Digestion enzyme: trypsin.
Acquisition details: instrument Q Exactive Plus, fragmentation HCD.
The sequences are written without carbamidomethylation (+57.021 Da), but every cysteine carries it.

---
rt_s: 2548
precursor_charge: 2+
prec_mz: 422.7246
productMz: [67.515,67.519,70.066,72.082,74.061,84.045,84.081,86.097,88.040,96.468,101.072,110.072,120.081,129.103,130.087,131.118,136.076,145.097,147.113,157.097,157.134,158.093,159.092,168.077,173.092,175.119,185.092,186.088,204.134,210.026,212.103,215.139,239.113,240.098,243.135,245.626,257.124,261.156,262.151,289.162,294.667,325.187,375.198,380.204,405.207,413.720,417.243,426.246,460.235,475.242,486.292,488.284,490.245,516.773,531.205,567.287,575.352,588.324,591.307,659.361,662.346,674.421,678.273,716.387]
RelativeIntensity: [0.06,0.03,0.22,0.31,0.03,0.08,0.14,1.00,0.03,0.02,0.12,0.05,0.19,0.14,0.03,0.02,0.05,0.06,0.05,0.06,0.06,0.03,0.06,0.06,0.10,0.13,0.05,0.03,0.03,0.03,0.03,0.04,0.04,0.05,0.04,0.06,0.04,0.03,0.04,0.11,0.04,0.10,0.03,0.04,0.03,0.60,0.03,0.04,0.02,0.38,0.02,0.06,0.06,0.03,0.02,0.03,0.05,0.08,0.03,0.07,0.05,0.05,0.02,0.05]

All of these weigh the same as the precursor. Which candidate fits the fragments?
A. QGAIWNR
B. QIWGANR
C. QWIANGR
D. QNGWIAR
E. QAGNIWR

QGAIWNR, choice A. How many b and y ions does each candidate match? 9 for A, 3 for B, 2 for C, 2 for D and 5 for E.

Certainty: confident
Explained peaks: 175.119 = y1, 289.162 = y2, 475.242 = y3, 588.324 = y4, 294.667 = y4^2+, 659.361 = y5, 716.387 = y6, 186.088 = b2, 257.124 = b3, 168.077 = b2-H2O, 239.113 = b3-H2O, 240.098 = b3-NH3, 101.072 = a1, 158.093 = a2, 413.720 = p-H2O^2+, 84.045 = immonium Q-NH3, 86.097 = immonium L/I, 159.092 = immonium W